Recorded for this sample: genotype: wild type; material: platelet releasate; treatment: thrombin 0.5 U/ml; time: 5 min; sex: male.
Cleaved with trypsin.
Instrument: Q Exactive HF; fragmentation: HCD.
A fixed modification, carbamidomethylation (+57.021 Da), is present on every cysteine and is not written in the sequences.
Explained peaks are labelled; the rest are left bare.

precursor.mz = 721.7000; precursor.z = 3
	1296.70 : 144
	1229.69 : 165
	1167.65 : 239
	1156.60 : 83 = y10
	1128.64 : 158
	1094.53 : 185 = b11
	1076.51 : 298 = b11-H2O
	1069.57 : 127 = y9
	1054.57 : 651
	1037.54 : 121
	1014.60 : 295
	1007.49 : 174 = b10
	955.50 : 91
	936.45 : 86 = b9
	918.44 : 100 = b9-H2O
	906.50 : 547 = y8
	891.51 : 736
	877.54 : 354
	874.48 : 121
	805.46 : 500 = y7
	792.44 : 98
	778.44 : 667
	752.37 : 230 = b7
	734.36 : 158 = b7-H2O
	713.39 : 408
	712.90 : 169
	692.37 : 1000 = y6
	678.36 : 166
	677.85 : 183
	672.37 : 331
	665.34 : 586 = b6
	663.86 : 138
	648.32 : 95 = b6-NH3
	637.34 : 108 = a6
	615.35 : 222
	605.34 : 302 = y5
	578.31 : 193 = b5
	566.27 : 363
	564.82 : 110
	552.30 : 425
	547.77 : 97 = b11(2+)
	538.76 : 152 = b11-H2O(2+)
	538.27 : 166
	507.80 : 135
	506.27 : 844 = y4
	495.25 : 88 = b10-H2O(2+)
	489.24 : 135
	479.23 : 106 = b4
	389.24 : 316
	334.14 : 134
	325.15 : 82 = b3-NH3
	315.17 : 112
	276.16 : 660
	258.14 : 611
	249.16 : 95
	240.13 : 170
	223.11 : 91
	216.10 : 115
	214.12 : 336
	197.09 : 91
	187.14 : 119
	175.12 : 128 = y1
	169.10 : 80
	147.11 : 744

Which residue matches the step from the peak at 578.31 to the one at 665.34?
A difference of 87.03 is observed; it matches serine (S), residue mass 87.03.

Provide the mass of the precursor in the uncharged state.
2162.078 Da, where the mass equals 3 times (m/z − 1.00728).

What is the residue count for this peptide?
A total of 20 residues.

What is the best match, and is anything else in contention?
NLNHVSSPSASYTLSVPYAR
Match confidence: 99%